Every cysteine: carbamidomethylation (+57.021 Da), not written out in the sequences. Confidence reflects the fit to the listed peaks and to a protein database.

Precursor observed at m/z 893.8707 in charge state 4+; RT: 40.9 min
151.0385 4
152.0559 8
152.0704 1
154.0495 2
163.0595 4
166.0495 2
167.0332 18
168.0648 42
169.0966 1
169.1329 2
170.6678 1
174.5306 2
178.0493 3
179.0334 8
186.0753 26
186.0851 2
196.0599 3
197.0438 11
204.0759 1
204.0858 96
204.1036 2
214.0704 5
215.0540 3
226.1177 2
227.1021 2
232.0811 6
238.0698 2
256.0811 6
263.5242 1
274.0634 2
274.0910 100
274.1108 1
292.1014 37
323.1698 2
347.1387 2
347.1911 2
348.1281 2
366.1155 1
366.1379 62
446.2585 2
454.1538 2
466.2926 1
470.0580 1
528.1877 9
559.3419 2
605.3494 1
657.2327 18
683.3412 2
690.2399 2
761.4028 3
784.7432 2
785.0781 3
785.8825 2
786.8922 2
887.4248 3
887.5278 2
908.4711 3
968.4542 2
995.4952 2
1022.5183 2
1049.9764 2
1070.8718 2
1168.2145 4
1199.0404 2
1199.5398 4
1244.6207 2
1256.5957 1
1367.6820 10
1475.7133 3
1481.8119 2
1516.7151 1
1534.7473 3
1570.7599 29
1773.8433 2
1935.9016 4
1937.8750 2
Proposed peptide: N(HexNAc4Hex5NeuAc2)MTLFSDLVAEK, 90%
PTMs: an N-glycan of composition HexNAc4Hex5NeuAc2 on N1; Formula: C144H234N20O81S; Precursor error: +0.3 ppm; Explained intensity: 74%; Order not fixed by the main ion series: N1-T3, S6-D7, A10-K12
Marked peaks:
347.19	y3
446.26	y4
559.34	y5
761.40	y7
908.47	y8
347.14	b3
168.06	oxonium HexNAc-2H2O
186.08	oxonium HexNAc-H2O
204.09	oxonium HexNAc
274.09	oxonium NeuAc-H2O
292.10	oxonium NeuAc
366.14	oxonium HexHexNAc
528.19	oxonium Hex2HexNAc
657.23	oxonium HexHexNAcNeuAc
785.88	Y1 2+
887.42	Y2 2+
968.45	Y3 2+
1367.68	Y0
1570.76	Y1
1773.84	Y2
1935.90	Y3

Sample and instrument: For digestion, trypsin was used. Peptides were fragmented with HCD.